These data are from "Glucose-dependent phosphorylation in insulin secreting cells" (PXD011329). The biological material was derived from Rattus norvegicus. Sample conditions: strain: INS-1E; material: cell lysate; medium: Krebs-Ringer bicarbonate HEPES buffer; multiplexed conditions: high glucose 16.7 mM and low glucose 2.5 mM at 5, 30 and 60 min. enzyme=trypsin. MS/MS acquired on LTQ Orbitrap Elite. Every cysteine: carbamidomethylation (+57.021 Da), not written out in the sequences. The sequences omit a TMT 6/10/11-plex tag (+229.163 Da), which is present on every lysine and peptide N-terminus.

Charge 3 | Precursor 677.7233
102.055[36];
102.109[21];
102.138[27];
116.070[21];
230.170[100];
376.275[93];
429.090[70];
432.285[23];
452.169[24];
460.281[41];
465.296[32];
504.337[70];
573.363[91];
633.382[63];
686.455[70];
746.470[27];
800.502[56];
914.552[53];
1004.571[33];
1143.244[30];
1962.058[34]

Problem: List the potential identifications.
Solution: {"MVILNNLEELEQK": "99%"}

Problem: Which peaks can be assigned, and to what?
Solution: intact tag 230.17, y1 376.28, b3 573.36, b4 686.46, y2 504.34, y3 633.38, b5 800.50, b6 914.55, b2 460.28, immonium E 102.06, y6 1004.57, y4 746.47, a2 432.29

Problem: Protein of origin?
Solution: Pleckstrin homology-like domain, family B, member 2 (Phldb2, D4A779), residues 591 to 603; the same sequence is also encoded elsewhere (other genes: 1).